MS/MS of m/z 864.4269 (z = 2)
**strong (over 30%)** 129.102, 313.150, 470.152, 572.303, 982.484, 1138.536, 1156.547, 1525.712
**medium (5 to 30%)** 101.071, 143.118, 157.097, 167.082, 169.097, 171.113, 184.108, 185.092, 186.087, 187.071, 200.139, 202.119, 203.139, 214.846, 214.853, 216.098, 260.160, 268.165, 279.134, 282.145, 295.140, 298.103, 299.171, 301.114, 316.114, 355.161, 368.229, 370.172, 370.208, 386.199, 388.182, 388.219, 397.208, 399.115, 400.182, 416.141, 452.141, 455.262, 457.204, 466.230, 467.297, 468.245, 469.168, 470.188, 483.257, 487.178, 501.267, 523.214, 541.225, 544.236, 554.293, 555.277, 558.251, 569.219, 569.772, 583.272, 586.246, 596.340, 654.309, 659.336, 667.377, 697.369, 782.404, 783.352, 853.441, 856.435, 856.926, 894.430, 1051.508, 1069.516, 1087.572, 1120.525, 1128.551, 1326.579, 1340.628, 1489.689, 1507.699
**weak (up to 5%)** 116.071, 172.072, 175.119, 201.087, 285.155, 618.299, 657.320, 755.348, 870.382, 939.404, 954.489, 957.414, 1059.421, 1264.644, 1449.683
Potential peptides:
- KAPAVEADAESSPSQGLA (near certain)
Modified residues: none
Formula: C72H118N20O29
Mass error: +1.1 ppm
Intensity explained: 65%
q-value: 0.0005
Observed mass: 1726.839 Da
Peptide ends: one end was not made by the enzyme
Residues the ladder does not order: K1-A2, P3-A4, P13-S14, L17-A18
Annotation:
ion	m/z
Q immonium	101.071
int(AV-CO)	143.118
int(SP-CO)	157.097
int(SP-H2O)	167.082
int(AP)	169.097
int(AV)	171.113
int(SP)	185.092
int(QG)	186.087
int(AD)	187.071
b2	200.139
int(EA)	201.087
y2	203.139
int(SQ)	216.098
y3	260.160
int(PAV)	268.165
int(PSQ-H2O)	295.140
int(EAD-H2O)	298.103
int(QGL)	299.171
int(PSQ)	313.150
int(EAD)	316.114
b4	368.229
int(PSQG)	370.172
y4-H2O	370.208
y4	388.219
int(PAVE)	397.208
int(SPSQ)	400.182
b5	467.297
int(PAVEA)	468.245
int(PSQGL)	483.257
y6-H2O	554.293
y6-NH3	555.277
b12-H2O++	569.772
y6	572.303
int(PAVEAD)	583.272
b6	596.340
b13-H2O++	618.299
y7	659.336
b7	667.377
b8	782.404
b9	853.441
a10	954.489
b10	982.484
b11-H2O	1051.508
b11	1069.516
a12	1128.551
b12-H2O	1138.536
b12	1156.547
b14	1340.628
b16-H2O	1507.699
b16	1525.712

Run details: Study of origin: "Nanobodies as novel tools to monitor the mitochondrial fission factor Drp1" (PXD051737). Sample organism: Homo sapiens. The sample: strain: U2OS; material: cell lysate pull-down (bound fraction); extract: nanotrap immunoprecipitation. Enzyme used for proteolysis: trypsin. Spectrometer: Q Exactive HF. The peak lists were processed by MaxQuant, which moves fragments of known charge to their 1+ m/z.